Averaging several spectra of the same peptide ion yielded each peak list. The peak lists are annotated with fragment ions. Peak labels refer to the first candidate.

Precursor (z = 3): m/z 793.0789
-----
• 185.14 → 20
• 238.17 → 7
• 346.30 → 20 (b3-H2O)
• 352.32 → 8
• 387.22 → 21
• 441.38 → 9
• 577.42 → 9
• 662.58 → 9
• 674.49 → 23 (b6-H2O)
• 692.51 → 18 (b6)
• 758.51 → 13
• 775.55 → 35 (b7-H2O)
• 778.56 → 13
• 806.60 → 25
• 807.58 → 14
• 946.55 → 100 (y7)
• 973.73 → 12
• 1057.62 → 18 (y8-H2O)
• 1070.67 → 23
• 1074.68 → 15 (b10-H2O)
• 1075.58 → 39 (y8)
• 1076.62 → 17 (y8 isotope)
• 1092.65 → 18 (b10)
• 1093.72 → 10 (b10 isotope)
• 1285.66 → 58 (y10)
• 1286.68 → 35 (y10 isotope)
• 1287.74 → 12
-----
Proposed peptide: HLILNTTPTTPIEPC(cam)EWLNK (uncertain, 60%)

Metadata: Sample: Zea mays. Ions fragmented via HCD. Expect fragment mass errors of up to 0.5 m/z.